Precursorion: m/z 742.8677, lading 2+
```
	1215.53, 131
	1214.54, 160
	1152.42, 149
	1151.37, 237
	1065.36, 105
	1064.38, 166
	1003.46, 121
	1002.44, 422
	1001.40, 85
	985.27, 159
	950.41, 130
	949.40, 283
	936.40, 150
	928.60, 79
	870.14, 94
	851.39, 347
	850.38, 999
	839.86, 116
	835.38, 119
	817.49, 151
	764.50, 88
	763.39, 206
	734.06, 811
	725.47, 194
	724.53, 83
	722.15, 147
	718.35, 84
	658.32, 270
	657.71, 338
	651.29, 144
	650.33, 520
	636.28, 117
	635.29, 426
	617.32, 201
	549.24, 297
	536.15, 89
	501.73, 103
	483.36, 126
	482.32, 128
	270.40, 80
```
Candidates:
- GLYSDVSITDTWK	0.99
Mods: none
Formula: C67H101N15O23
Cleavages seen: 8 of 12
Protein's organism: Bemisia tabaci
Precursor neutral mass: 1483.721 Da
Residues the ladder does not order: G1-L2, D10-K13
Fragment matches:
* 536.15 = b5
* 549.24 = y4
* 617.32 = b6-H2O
* 635.29 = b6
* 636.28 = b6 isotope
* 650.33 = y5
* 651.29 = y5 isotope
* 657.71 = y11++
* 722.15 = b7
* 734.06 = precursor-H2O++
* 763.39 = y6
* 764.50 = y6 isotope
* 817.49 = b8-H2O
* 835.38 = b8
* 850.38 = y7
* 851.39 = y7 isotope
* 936.40 = b9
* 949.40 = y8
* 950.41 = y8 isotope
* 1064.38 = y9
* 1065.36 = y9 isotope
* 1151.37 = y10

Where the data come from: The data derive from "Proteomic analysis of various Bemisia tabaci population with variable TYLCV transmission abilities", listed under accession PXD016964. Sample: Bemisia tabaci. Sample details: material: whole adult insects; medium: cotton seedlings. The digest was prepared with trypsin. The peptides were measured on LTQ Orbitrap Velos. MS2 resolution: low (0.5 m/z tolerance).